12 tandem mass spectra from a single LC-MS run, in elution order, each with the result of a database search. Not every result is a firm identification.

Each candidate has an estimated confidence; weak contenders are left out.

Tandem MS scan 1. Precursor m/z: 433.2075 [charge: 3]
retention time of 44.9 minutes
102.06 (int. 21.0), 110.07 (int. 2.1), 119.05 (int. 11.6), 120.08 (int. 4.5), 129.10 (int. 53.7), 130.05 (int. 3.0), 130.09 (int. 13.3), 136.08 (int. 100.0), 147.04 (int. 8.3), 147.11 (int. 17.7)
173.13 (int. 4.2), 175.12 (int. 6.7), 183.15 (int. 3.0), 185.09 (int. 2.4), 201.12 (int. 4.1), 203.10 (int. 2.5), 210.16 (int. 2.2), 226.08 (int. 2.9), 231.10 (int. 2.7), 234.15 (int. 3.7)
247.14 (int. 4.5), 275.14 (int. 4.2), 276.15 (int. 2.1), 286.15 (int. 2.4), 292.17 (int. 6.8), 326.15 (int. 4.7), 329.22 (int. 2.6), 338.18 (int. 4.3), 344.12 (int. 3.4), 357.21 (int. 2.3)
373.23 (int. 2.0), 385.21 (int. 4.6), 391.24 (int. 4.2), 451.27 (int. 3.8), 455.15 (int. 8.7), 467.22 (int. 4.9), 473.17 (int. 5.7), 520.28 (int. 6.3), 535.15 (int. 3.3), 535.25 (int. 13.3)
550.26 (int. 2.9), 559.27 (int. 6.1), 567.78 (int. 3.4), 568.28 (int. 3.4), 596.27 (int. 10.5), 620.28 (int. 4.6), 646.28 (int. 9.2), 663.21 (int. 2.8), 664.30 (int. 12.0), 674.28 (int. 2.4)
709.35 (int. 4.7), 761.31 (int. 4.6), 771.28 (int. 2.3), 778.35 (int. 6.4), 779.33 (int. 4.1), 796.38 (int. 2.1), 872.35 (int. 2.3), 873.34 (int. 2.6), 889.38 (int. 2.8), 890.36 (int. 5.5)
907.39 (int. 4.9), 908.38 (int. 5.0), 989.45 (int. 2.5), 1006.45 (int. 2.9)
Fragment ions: y(1) +K (147.11), y(4) +D[-18.0106]QY (535.25), y(5) +E (664.30), y(6) +N (778.35), y(7) +E (907.39), y(8) +V (1006.45), y(9)++ +K (567.78), b(2) +YK (292.17), b(3) +V (391.24), b(4) +E (520.28), y(1)-H2O (129.10), y(1)-NH3 (130.09), y(5)-H2O (646.28), y(6)-NH3 (761.31), y(7)-H2O (889.38), y(7)-NH3 (890.36), y(9)-NH3++ (559.27), b(2)-NH3 (275.14), b(3)-H2O (373.23), D[-18.0106]Q internal (226.08), E immonium (102.06), Y immonium (136.08), y(9)++ iso1 (568.28)
Assignment: YKVENED[-18.0106]QYK
Estimated probability: 0.85

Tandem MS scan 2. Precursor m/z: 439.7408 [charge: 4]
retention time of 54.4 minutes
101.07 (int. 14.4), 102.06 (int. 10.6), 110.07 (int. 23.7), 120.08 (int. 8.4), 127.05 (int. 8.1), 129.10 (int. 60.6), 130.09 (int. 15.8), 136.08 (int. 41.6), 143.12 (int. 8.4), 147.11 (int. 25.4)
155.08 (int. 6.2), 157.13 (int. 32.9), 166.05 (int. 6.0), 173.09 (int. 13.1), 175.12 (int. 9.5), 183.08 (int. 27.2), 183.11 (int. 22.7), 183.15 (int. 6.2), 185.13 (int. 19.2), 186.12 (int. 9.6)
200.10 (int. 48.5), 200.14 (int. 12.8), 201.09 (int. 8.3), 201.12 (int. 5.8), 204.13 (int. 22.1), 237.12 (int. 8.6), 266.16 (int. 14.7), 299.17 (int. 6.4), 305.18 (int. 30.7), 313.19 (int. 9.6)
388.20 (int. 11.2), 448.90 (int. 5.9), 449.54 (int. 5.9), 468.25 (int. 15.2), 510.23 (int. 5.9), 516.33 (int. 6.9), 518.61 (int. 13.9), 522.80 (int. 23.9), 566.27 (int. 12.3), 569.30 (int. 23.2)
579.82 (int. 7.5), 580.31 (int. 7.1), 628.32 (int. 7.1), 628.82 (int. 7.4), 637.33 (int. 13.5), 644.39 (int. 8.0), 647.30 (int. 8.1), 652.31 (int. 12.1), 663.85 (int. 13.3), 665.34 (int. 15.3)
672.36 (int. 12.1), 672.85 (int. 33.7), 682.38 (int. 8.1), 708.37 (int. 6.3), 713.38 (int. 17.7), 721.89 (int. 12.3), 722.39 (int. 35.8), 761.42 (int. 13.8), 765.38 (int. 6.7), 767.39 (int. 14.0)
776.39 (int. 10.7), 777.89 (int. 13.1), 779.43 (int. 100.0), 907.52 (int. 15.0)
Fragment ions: y(1) +K (147.11), y(2) +G (204.13), y(3) +T (305.18), y(4) +Y (468.25), y(5) +T (569.30), y(6) +L (682.38), y(7) +P (779.43), y(8) +K (907.52), y(9)++ +H (522.80), y(10)++ +N (579.82), y(11)++ +N[+0.9840] (637.33), y(12)++ +A (672.85), y(12)+++ (448.90), y(13)++ +V (722.39), b(2) +IA (185.13), b(3) +Q (313.19), y(1)-H2O (129.10), y(1)-NH3 (130.09), y(2)-H2O (186.12), y(7)-H2O (761.42), y(11)-H2O++ (628.32), y(11)-NH3++ (628.82), y(12)-H2O++ (663.85), y(13)-H2O++ (713.38), y(14)-NH3++ (777.89), b(6)-H2O (580.31), a(2) (157.13), AQ internal (200.10), HK internal (266.16), AQV internal (299.17), Q immonium (101.07), H immonium (110.07), Y immonium (136.08)
Assignment: IAQVAN[+0.9840]NHKPLTYTGK
Estimated probability: 0.60
Next best: IAQVANN[+0.9840]HKPLTYTGK, 0.35

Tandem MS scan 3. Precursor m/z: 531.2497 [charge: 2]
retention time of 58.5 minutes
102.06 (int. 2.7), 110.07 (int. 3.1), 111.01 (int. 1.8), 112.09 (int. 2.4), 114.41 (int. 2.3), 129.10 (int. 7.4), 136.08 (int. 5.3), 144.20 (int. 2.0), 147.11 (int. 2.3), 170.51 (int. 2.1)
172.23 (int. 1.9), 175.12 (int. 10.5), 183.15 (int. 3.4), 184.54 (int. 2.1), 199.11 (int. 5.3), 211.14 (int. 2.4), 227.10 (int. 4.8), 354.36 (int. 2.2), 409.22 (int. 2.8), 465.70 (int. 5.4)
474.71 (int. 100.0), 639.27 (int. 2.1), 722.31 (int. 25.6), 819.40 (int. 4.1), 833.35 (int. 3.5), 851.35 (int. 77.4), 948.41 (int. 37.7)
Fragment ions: y(1) +R (175.12), y(3) +YA (409.22), y(6) +D[-18.0106]ES (722.31), y(7) +E (851.35), y(8) +P (948.41), y(8)++ (474.71), b(2) +LP (211.14), y(7)-H2O (833.35), y(8)-H2O++ (465.70), a(2) (183.15), PE-CO internal (199.11), PE internal (227.10), E immonium (102.06), R-NH3 immonium (112.09), Y immonium (136.08)
Assignment: LPED[-18.0106]ESYAR
Estimated probability: 0.40
Next best: LPEDES[-18.0106]YAR, 0.25; LPEDE[-18.0106]SYAR, 0.25

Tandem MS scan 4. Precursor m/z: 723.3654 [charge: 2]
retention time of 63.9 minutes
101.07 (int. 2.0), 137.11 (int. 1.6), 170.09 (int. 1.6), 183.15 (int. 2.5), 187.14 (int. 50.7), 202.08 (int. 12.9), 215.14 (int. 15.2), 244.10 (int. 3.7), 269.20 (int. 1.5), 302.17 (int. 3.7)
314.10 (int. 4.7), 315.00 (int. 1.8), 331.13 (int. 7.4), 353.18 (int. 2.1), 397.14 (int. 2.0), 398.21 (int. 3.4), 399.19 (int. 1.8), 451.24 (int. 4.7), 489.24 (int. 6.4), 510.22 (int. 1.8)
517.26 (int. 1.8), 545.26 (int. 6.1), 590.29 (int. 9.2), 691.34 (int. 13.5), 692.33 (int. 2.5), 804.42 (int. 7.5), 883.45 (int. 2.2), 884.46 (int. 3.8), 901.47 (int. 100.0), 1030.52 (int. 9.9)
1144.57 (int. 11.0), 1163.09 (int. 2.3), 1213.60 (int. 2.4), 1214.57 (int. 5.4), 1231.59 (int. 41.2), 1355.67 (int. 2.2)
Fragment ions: y(4) (489.24), y(5) +T (590.29), y(6) +T (691.34), y(7) +L (804.42), y(8) +P (901.47), y(8)++ (451.24), y(9) +E (1030.52), y(11) +SN (1231.59), b(2) +TI (215.14), b(3) +S (302.17), b(5) +NE (545.26), y(11)-NH3 (1214.57), b(4)-H2O (398.21), b(4)-NH3 (399.19), a(2) (187.14), a(5) (517.26), SN internal (202.08), SNE internal (331.13)
Assignment: TISNEPLTTGNE[+14.0157]R
Estimated probability: 0.85

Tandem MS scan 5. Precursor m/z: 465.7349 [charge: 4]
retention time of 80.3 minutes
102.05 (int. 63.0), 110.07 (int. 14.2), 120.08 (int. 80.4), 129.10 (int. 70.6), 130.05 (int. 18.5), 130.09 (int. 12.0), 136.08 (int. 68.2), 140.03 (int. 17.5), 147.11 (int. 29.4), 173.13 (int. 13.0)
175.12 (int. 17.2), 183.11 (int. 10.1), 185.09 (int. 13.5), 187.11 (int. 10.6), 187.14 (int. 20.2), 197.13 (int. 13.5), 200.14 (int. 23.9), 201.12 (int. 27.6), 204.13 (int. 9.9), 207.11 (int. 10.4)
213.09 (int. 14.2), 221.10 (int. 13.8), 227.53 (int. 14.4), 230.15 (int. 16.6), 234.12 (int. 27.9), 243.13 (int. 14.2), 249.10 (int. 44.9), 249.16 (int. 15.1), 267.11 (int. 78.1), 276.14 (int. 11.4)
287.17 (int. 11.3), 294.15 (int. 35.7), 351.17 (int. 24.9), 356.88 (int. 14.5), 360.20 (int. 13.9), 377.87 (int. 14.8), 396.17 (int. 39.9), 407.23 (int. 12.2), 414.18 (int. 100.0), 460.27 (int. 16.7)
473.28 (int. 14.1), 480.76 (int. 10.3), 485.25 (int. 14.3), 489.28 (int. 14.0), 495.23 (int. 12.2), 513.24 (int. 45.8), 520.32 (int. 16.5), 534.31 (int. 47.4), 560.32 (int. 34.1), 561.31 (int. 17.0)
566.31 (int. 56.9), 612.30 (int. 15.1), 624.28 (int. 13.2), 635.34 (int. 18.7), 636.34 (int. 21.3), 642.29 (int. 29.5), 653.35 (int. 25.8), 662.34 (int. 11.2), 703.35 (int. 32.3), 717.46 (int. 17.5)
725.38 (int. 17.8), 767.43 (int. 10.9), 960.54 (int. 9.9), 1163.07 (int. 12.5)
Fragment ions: y(1) +K (147.11), y(2) +M[+15.9949] (294.15), y(3) +I (407.23), y(4) +L (520.32), y(5) +D (635.34), y(7)++ +K[+57.0215]V (460.27), y(9)++ +PD (566.31), y(9)+++ (377.87), b(2) +EH (267.11), b(3) +F (414.18), b(4) +V (513.24), b(5) +E (642.29), y(1)-H2O (129.10), y(1)-NH3 (130.09), y(2)-CH4SO (230.15), y(2)-H2O (276.14), y(9)-CH4SO++ (534.31), b(2)-H2O (249.10), b(3)-H2O (396.17), b(4)-H2O (495.23), b(5)-H2O (624.28), a(1) (102.05), a(4) (485.25), SP internal (185.09), PD internal (213.09), PDK[+57.0215]VD internal (612.30), PDK[+57.0215]VDL internal (725.38), H immonium (110.07), F immonium (120.08)
Assignment: EHFVESPDK[+57.0215]VDLIM[+15.9949]K
Estimated probability: 0.70

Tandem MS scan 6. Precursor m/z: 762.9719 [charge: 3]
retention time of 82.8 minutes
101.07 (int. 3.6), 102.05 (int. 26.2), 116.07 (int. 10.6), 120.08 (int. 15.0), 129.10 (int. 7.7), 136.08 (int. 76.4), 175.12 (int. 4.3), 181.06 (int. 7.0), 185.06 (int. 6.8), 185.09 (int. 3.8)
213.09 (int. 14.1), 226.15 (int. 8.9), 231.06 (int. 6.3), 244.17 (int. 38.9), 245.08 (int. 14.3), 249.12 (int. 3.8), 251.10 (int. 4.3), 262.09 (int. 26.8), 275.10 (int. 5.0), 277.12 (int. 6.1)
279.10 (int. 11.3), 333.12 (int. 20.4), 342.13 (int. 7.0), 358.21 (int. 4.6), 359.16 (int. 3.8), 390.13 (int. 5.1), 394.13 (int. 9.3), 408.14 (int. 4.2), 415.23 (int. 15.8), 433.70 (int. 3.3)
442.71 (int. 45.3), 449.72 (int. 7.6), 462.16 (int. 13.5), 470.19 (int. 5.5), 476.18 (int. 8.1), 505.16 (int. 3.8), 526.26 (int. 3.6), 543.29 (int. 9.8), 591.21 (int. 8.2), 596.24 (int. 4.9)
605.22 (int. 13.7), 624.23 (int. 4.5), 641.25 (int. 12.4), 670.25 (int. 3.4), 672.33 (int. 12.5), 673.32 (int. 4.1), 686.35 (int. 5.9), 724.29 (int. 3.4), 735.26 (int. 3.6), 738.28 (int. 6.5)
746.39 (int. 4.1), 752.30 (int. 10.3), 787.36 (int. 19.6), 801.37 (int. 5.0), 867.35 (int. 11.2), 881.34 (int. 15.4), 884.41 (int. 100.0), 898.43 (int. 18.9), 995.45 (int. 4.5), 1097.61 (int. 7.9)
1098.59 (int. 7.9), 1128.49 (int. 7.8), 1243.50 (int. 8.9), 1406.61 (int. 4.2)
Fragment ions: y(2) +PK (244.17), y(3) +N (358.21), y(4) +G (415.23), y(5) +Q (543.29), y(6) +E (672.33), y(7) +D (787.36), y(8) +P (884.41), y(8)++ (442.71), y(10) +DE (1128.49), y(11) +D (1243.50), b(2) +NM[+15.9949] (262.09), b(3) +A (333.12), b(4) +E (462.16), b(5) +E[+14.0157] (605.22), b(6) +F (752.30), b(7) +E (881.34), y(1)-H2O (129.10), y(2)-H2O (226.15), y(5)-NH3 (526.26), y(8)-H2O++ (433.70), y(9)-H2O (995.45), b(6)-NH3 (735.26), a(6) (724.29), PD-CO internal (185.09), PD internal (213.09), DD internal (231.06), FE-CO internal (249.12), YD-CO internal (251.10), FE internal (277.12), YD internal (279.10), DEP internal (342.13), EYD-H2O internal (390.13), YDD internal (394.13), EYD internal (408.14), PDEQ internal (470.19), PDEQGN internal (641.25), Q immonium (101.07), E immonium (102.05), F immonium (120.08), Y immonium (136.08)
Assignment: NM[+15.9949]AEE[+14.0157]FEYDDEPDEQGNPK
Estimated probability: 0.50
Next best: NM[+15.9949]AE[+14.0157]EFEYDDEPDEQGNPK, 0.35

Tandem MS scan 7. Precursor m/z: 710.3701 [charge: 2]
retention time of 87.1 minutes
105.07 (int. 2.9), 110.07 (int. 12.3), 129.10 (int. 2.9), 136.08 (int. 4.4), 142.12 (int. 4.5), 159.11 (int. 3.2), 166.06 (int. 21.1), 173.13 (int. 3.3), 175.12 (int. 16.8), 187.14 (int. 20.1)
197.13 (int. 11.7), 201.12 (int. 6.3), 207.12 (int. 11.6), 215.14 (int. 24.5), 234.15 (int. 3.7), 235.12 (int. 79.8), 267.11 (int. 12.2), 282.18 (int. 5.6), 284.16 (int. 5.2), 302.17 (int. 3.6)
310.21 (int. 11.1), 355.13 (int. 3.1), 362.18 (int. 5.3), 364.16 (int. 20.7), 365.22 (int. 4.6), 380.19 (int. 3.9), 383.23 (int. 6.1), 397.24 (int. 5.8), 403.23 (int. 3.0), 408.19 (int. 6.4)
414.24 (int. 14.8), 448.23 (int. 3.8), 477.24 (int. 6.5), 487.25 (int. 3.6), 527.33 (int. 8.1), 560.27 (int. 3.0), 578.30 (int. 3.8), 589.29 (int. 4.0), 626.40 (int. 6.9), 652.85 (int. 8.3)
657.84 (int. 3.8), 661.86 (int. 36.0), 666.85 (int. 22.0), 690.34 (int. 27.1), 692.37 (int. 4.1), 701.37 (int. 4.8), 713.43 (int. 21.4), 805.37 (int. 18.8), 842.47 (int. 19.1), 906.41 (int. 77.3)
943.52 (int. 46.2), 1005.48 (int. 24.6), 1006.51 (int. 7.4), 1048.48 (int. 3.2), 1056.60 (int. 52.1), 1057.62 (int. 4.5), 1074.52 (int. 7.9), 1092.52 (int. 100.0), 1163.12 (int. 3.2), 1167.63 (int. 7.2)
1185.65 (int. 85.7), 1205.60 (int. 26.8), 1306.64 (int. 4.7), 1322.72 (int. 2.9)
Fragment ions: y(1) +R (175.12), y(3) +VE (403.23), y(4) +E[+57.0215] (589.29), y(5) +T (690.34), y(6) +D (805.37), y(7) +T (906.41), y(8) +V (1005.48), y(9) +S (1092.52), y(10) +I (1205.60), y(11) +T (1306.64), b(2) +LT (215.14), b(2)-H2O (197.13), b(3)-H2O (310.21), a(2) (187.14), prec-H2O++ (701.37), TIS-H2O internal (284.16), TIS internal (302.17)
Assignment: LTISVTDTE[+57.0215]VER
Estimated probability: 0.70

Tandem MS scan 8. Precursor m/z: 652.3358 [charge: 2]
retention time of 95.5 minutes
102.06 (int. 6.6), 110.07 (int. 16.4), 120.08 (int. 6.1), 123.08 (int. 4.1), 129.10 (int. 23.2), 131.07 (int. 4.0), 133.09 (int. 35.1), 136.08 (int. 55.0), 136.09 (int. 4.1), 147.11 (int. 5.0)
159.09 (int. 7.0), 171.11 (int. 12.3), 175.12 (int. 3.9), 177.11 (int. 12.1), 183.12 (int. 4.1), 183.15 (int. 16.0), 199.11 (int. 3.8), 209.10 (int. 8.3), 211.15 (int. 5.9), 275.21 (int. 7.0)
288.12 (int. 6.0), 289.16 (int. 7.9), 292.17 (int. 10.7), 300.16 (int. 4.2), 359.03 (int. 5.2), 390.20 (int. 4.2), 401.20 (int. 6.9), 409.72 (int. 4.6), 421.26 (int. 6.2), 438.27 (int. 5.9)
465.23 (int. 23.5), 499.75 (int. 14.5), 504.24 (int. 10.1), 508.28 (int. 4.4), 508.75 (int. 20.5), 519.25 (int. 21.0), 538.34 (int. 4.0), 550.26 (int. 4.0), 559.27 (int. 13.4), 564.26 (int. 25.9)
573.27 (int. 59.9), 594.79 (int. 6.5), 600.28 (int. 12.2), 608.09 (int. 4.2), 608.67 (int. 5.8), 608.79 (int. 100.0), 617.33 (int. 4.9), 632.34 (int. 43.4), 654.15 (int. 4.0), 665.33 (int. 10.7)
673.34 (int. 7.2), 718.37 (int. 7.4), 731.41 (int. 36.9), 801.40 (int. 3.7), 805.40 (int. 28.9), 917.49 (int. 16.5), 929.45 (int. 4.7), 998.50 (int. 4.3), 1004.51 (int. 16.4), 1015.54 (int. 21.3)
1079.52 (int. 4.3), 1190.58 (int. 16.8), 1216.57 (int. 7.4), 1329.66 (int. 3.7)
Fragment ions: y(1) +R (175.12), y(4) +TE[+57.0215]G (519.25), y(5) +I (632.34), y(6) +V (731.41), y(7) +W (917.49), y(8) +S (1004.51), y(10) +GE (1190.58), b(2) +IG (171.11), b(3) +E (300.16), b(5) +SW (573.27), ITE[+57.0215] internal (401.20), E immonium (102.06), W immonium (159.09)
Assignment: IGESWVITE[+57.0215]GR
Estimated probability: 0.45

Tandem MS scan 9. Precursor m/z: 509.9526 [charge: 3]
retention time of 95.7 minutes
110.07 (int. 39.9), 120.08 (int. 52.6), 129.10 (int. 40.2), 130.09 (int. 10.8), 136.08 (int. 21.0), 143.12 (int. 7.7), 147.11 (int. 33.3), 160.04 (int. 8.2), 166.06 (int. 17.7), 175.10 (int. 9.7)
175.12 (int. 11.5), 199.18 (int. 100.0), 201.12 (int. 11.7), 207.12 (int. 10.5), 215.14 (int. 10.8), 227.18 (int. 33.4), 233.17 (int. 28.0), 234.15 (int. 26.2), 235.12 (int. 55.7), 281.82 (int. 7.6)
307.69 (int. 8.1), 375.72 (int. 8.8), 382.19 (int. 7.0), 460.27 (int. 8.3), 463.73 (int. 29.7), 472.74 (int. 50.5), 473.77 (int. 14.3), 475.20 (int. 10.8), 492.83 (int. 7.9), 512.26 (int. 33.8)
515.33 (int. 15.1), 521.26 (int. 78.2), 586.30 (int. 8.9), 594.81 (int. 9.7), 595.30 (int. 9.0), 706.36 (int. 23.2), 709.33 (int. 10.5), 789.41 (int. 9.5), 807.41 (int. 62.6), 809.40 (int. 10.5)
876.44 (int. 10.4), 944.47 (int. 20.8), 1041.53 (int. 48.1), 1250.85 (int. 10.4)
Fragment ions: y(1) +K (147.11), y(2) +S (234.15), y(6) (706.36), y(7) +T (807.41), y(8) +H (944.47), y(8)++ (472.74), y(9) +P (1041.53), y(9)++ (521.26), y(10)++ +F (594.81), b(2) +II (227.18), y(1)-H2O (129.10), y(1)-NH3 (130.09), y(7)-H2O (789.41), y(8)-H2O++ (463.73), y(9)-H2O++ (512.26), a(2) (199.18), PH-CO internal (207.12), PH internal (235.12), TTEE[+14.0157] internal (475.20), H immonium (110.07), F immonium (120.08)
Assignment: IILFPHTTEE[+14.0157]VSK
Estimated probability: 0.45
Next best: IILFPHTTE[+14.0157]EVSK, 0.45

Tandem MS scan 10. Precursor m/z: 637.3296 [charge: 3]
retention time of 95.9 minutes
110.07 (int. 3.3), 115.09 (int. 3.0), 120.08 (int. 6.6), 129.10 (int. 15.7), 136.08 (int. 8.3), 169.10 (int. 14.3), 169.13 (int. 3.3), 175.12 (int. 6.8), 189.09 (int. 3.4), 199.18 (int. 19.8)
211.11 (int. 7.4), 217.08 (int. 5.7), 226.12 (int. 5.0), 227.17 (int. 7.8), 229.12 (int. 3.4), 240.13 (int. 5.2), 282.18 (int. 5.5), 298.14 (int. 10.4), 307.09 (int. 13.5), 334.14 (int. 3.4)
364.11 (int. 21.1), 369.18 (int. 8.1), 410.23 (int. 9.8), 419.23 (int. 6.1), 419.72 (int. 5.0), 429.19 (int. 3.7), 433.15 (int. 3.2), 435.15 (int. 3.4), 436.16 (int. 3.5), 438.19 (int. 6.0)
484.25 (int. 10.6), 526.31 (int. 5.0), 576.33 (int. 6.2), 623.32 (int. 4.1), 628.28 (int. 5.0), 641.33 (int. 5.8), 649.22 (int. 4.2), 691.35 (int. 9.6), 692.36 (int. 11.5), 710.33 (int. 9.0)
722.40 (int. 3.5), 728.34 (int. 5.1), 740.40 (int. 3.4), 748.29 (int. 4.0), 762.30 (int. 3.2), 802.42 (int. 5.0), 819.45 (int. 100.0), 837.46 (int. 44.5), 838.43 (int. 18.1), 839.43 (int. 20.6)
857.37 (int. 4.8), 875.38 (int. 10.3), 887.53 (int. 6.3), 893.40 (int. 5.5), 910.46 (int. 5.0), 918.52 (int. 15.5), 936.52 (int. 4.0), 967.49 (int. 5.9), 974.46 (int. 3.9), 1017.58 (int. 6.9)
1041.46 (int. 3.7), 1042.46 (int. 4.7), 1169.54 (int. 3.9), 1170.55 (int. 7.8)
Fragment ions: y(1) +R (175.12), y(4) +THI (526.31), y(5) +D[-18.0106] (623.32), y(6) +V (722.40), y(7) +P (819.45), y(7)++ (410.23), y(8) +V (918.52), y(9) +V (1017.58), b(2) +LL (227.17), b(8) (893.40), y(7)-NH3 (802.42), b(7)-H2O (728.34), b(8)-H2O (875.38), b(9)-H2O (974.46), b(11)-H2O (1170.55), a(2) (199.18), VD[-18.0106]T internal (298.14), SM[+15.9949]V internal (334.14), DTDT internal (433.15), H immonium (110.07)
Assignment: LLDTDTSM[+15.9949]VVPVD[-18.0106]THIR
Estimated probability: 0.45
Next best: LLD[-18.0106]TDTSM[+15.9949]VVPVDTHIR, 0.10; LLDTD[-18.0106]TSM[+15.9949]VVPVDTHIR, 0.10; LLDTDT[-18.0106]SM[+15.9949]VVPVDTHIR, 0.05

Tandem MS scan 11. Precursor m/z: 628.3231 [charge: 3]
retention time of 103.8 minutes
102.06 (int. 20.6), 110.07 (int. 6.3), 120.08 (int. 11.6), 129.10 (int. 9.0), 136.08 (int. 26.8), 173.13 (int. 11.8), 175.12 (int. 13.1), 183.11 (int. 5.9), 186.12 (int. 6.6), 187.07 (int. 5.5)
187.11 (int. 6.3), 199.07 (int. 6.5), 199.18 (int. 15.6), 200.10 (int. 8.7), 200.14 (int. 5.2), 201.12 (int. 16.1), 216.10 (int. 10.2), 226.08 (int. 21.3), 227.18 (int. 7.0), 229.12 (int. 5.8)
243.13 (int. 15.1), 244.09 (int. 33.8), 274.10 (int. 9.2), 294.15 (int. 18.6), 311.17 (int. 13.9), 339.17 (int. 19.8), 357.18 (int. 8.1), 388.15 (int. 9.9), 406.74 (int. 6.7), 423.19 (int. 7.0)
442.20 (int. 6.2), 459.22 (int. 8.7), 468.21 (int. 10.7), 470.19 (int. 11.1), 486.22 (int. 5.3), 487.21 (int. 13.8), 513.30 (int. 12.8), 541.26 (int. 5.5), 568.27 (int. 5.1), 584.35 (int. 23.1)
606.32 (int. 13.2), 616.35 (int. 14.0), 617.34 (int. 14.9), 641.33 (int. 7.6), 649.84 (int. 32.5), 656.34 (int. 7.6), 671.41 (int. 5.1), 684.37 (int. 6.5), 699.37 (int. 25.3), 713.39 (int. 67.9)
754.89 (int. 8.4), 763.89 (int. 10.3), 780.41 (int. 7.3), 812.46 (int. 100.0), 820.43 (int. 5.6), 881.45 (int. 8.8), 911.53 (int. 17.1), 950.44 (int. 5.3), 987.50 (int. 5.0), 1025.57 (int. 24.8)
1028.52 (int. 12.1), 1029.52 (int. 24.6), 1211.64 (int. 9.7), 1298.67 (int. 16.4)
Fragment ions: y(1) +R (175.12), y(5) (584.35), y(6) +E (713.39), y(7) +V (812.46), y(7)++ (406.74), y(8) +V (911.53), y(9) +N (1025.57), y(11) +GE (1211.64), y(11)++ (606.32), y(12) +S (1298.67), y(12)++ (649.84), y(13)++ +V (699.37), y(14)++ +E (763.89), y(15)++ +L (820.43), b(2) +EN (244.09), b(3) +L (357.18), b(4) +E (486.22), y(3)-NH3++ (200.14), y(12)-NH3++ (641.33), y(14)-H2O++ (754.89), b(2)-H2O (226.08), b(3)-H2O (339.17), b(4)-H2O (468.21), a(1) (102.06), a(2) (216.10), GE internal (187.07), VS internal (187.11), EV-CO internal (201.12), EV internal (229.12), LE internal (243.13), SGE internal (274.10), SGEN internal (388.15)
Assignment: ENLEVSGENVVEAD[-18.0106]LKR
Estimated probability: 0.85

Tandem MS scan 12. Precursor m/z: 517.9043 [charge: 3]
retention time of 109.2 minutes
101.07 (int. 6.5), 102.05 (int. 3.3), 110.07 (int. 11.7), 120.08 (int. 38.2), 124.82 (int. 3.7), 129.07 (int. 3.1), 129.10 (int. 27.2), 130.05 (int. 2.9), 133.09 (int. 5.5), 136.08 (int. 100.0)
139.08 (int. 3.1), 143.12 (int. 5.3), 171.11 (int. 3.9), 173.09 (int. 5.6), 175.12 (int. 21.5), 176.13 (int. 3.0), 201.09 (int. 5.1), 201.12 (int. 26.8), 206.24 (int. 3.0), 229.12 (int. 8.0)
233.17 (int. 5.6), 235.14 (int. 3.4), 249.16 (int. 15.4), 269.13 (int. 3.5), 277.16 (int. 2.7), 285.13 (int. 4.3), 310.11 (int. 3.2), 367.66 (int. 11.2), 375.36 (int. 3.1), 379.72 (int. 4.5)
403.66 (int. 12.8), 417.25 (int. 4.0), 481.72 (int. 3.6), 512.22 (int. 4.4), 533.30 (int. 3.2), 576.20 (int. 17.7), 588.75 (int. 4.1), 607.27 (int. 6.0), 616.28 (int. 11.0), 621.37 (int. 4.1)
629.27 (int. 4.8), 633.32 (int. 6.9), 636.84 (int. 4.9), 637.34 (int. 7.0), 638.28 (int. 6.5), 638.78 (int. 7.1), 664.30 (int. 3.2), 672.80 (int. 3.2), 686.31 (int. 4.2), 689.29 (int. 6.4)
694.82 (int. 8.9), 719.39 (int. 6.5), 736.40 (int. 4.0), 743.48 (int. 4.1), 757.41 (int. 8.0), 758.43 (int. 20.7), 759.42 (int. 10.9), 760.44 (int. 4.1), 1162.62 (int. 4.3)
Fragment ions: y(1) +R (175.12), y(3) +LE (417.25), y(5) +DT (633.32), y(9)++ (588.75), y(10)++ +V (638.28), y(11)++ +L (694.82), b(2) +YL (277.16), y(10)-H2O++ (629.27), y(11)-NH3++ (686.31), a(2) (249.16), prec-NH3+++ (512.22), E immonium (102.05), Y immonium (136.08), y(10)++ iso1 (638.78)
Assignment: YLVYNDLDTLER, carrying a calcium ion in place of two protons (+37.947 Da) at an undetermined site
Estimated probability: 0.60

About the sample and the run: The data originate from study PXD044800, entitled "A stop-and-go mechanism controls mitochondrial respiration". Organism: Saccharomyces cerevisiae. The study asks how assembly of respiratory complex IV and ATP synthase (complex V) is coordinated in yeast mitochondria, identifying the protein Mra1 as a brake on complex IV assembly. Mitochondria from wild-type and knockout yeast were analysed by complexome profiling (blue-native gel slices) and by differential label-free proteomics of triplicate mitochondrial preparations. The sample was digested using trypsin. Spectra from Orbitrap Exploris 480.